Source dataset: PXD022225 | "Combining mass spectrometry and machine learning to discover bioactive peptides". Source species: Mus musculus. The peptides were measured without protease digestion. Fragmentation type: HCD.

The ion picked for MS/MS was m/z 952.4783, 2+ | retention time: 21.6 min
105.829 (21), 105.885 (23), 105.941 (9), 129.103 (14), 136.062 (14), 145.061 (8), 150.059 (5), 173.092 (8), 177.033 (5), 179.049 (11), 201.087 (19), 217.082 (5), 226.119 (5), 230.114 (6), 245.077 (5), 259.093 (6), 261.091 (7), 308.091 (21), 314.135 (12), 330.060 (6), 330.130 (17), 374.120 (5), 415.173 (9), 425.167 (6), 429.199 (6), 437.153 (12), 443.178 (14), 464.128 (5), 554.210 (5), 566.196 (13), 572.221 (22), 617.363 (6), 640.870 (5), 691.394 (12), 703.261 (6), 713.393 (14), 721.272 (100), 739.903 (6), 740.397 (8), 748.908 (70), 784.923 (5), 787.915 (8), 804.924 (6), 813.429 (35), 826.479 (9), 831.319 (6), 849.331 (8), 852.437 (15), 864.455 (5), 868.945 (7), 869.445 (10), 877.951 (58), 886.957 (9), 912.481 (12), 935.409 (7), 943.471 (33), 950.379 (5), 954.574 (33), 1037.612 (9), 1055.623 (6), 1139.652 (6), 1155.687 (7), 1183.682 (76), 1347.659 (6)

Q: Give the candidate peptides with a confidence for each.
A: AEEVKRLKTQPTDEEM
How sure: 99%

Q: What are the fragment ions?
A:
ion	m/z
y1	150.06
y6	721.27
y7	849.33
y8	950.38
y11	1347.66
y13(2+)	787.92
y14(2+)	852.44
b2	201.09
b3	330.13
b4	429.20
b6	713.39
b7	826.48
b8	954.57
b9	1055.62
b10	1183.68
b11(2+)	640.87
b12(2+)	691.39
b13(2+)	748.91
b14(2+)	813.43
b15(2+)	877.95
y2-H2O	261.09
y6-H2O	703.26
y7-H2O	831.32
b9-H2O	1037.61
b13-H2O(2+)	739.90
b13-NH3(2+)	740.40
b14-NH3(2+)	804.92
b15-H2O(2+)	868.95
b15-NH3(2+)	869.45
a2	173.09
a10	1155.69
parent-H2O(2+)	943.47
internal-TD	217.08
internal-QP	226.12
internal-TQ	230.11
internal-DE	245.08
internal-EE	259.09
internal-PTD	314.14
internal-DEE	374.12
internal-PTDE	443.18
internal-PTDEE	572.22

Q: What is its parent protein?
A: Acyl-CoA-binding protein (Dbi, P31786), residues 10 to 25.

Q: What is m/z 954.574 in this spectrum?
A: m/z 954.574, ion b8, the first 8 residues (AEEVKRLK), charge 1+.

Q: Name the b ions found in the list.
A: b2, b3, b4, b6, b7, b8, b9, b10, b11, b12, b13, b14 and b15.